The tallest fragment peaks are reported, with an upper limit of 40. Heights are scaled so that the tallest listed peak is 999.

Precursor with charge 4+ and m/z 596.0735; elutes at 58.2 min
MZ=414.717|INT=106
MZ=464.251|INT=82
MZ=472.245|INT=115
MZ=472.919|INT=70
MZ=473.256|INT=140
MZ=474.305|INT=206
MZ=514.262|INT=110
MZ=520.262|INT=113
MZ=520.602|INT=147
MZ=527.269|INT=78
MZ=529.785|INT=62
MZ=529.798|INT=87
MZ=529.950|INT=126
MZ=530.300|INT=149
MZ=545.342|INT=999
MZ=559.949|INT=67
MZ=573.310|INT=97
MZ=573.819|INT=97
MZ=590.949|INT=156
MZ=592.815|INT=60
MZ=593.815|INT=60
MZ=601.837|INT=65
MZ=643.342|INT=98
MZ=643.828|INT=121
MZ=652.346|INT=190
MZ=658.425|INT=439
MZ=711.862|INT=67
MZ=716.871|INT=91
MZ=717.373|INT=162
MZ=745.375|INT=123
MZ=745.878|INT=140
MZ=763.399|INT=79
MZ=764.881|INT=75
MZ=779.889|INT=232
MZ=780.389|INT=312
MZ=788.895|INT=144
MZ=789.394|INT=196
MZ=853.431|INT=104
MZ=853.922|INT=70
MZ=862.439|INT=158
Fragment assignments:
474.305 y4
545.342 y5 +A
658.425 y6 +L
473.256 b9^2
529.798 b10^2 +L
573.310 b11^2 +S
652.346 b13^2 +GT
716.871 b14^2 +E
745.375 b15^2 +G
788.895 b16^2 +S
862.439 b17^2 +F
414.717 b8-H2O^2
464.251 b9-H2O^2
592.815 b12-H2O^2
643.342 b13-H2O^2
643.828 b13-NH3^2
779.889 b16-H2O^2
780.389 b16-NH3^2
853.431 b17-H2O^2
853.922 b17-NH3^2
745.878 b15^2 isotope
789.394 b16^2 isotope
Assignment: RHSGHLASVLSGTEGSFLASLVR
Reliability: 90%
Alternatives: n/a
Modified residues: none | Calculated monoisotopic mass: 2380.2611 Da | Precursor error: +1.6 ppm | Explained intensity: 70% | Backbone bonds with an ion: 10 of 22 | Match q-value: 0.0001 | Residues whose order the peaks leave open: R1-V9, G12-T13, S20-R23

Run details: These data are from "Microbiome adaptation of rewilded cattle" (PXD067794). The sample was sourced from Bos taurus. The study examines the gut microbiome of a herd of rewilded cattle foraging on forest plants, grasses and seaweeds, using metagenomics, metaproteomics and plant DNA sequencing. Faecal samples from one collection period were analysed by metaproteomics to see which forages are digested and how microbial functions look. The sample: material: feces; setting: rewilded free-ranging herd, forest and coastal foraging; extract: microbial cell protein, in-gel tryptic digest. Cleavage enzyme: trypsin. Spectra were acquired on timsTOF Pro.